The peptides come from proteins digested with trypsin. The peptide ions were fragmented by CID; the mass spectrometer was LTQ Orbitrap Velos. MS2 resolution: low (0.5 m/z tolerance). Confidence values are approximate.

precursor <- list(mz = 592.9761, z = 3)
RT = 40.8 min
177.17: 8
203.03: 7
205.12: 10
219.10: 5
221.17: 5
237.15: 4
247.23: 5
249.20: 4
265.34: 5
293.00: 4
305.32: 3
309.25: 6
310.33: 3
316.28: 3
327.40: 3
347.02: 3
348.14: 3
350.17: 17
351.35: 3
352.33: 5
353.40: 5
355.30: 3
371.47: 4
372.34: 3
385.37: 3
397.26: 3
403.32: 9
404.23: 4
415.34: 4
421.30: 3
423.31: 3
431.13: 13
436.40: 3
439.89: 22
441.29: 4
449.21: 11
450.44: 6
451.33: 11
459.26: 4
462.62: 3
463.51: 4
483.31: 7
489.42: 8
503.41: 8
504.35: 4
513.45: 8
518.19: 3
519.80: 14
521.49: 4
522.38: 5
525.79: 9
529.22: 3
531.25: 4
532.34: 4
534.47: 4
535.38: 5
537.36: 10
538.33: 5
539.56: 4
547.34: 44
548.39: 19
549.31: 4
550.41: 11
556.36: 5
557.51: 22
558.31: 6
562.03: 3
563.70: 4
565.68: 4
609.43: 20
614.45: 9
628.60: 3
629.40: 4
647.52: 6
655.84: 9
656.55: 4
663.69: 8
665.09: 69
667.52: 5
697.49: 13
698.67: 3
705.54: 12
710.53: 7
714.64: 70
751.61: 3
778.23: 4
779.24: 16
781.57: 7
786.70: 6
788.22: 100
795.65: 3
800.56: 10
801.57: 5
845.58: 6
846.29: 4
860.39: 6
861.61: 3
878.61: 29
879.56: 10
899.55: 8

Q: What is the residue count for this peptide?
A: 16 residues long.

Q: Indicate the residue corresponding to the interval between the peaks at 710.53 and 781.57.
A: The residue mass of alanine (A) is 71.04, which matches the gap of 71.04.

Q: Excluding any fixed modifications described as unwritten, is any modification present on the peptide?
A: Yes; a heavy SILAC label on K16.

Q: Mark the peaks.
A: 609.43 y5+; 710.53 y6+; 781.57 y7+; 878.61 y8+; 439.89 y8++; 489.42 y9++; 614.45 y11++; 665.09 y12++; 714.64 y13++; 788.22 y14++; 350.17 b3+; 449.21 b4+; 550.41 b5+; 800.56 b7+; 899.55 b8+; 705.54 y13-H2O++; 779.24 y14-H2O++; 351.35 b3+ isotope; 801.57 b7+ isotope; 879.56 y8+ isotope

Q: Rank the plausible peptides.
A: SDFVTLHVPATPETEK[+6.0201]
Chance of being right: 99%

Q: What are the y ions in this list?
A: y5, y6, y7, y8, y9, y11, y12, y13 and y14.

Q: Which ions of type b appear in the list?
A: b3, b4, b5, b7 and b8.

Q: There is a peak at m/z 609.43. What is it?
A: The peak at m/z 609.43 is assigned to y5+, which represents the last 5 residues (PETEK), charge 1+.

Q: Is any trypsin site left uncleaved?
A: No site was missed.